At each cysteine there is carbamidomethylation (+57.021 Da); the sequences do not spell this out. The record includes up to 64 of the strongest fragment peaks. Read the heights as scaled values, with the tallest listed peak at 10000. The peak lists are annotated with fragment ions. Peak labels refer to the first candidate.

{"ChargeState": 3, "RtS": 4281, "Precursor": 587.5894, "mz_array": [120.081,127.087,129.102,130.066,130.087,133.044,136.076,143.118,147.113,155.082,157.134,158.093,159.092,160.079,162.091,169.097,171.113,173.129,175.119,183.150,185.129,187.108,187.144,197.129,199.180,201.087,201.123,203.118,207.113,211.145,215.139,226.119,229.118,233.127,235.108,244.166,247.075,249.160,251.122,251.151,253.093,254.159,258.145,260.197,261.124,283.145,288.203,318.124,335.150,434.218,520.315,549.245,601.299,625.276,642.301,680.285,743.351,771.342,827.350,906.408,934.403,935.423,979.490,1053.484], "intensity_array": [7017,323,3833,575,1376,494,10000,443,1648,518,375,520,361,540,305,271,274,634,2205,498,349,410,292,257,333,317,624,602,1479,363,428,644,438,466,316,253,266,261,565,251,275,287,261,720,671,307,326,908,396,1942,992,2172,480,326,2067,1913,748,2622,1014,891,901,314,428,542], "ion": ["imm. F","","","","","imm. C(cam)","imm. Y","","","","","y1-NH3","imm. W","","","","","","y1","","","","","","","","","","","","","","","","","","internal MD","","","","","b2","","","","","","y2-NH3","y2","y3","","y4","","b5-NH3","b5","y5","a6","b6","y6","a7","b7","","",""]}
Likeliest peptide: RPSWDEYFMDVCR
Estimated probability: 0.99
Modifications: only the fixed ones
Elemental formula: C77H109N21O23S2
Monoisotopic mass: 1759.7447 Da
Error: +1.0 ppm
Explained intensity: 59%
Bonds covered: 9 of 12
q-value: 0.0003
Order taken from the database: R1-P2, S3-D5

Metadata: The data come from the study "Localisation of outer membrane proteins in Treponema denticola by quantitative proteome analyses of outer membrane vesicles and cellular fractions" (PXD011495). Organism: Treponema denticola ATCC 35405. The sample: strain: ATCC 35405. The peptides come from proteins digested with trypsin. Run on Q Exactive, fragmented with HCD.